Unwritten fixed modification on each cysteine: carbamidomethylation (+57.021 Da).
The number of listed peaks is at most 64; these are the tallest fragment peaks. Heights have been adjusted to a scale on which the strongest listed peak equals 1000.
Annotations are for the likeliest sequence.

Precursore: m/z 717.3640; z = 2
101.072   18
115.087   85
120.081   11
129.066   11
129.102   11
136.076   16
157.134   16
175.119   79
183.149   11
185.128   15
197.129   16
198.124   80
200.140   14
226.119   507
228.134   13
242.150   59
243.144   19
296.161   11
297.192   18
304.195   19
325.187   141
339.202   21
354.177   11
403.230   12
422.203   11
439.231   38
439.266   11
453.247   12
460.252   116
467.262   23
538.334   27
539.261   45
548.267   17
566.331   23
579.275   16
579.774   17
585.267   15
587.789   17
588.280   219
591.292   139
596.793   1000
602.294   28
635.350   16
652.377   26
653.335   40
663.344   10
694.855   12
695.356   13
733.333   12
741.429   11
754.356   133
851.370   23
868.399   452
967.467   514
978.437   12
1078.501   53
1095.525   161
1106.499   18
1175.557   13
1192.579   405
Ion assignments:
| m/z | ion |
|---|---|
| 596.793 | y10^2 |
| 967.467 | y8 |
| 226.119 | int PQ |
| 868.399 | y7 |
| 1192.579 | y10 |
| 588.280 | y10-NH3^2 |
| 1095.525 | y9 |
| 325.187 | int PQV |
| 591.292 | y5 |
| 754.356 | y6 |
| 460.252 | y4 |
| 198.124 | int PQ-CO |
| 175.119 | y1 |
| 242.150 | b3 |
| 1078.501 | y9-NH3 |
| 539.261 | y9-H2O^2 |
| 653.335 | y11^2 |
| 439.231 | int PQVN |
| 602.294 | int PQVNY |
| 538.334 | a6 |
| 851.370 | y7-NH3 |
| 467.262 | b5 |
| 566.331 | b6 |
| 339.202 | b4 |
| 101.072 | a2 |
| 587.789 | y10-H2O^2 |
| 548.267 | y9^2 |
| 136.076 | imm. Y |
| 200.140 | int QV-CO |
| 228.134 | int QV |
| 1175.557 | y10-NH3 |
| 403.230 | y3 |
| 733.333 | int PQVNYM |
| 439.266 | a5 |
| 129.066 | b2 |
| 663.344 | b7-NH3 |
ID: AGLPQVNYMGVER, probability 0.99
Modified residues: none
Calculated mass: 1432.7133 Da
Explained intensity: 91%
Cleavages seen: 10 of 12
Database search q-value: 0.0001
Organism: Synechocystis sp.
Neutral mass: 1432.713 Da

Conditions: The sample derives from Synechocystis sp. PCC 6803 substr. GT-I. The digest was prepared with trypsin. Fragmentation by HCD; spectra measured on Q Exactive HF.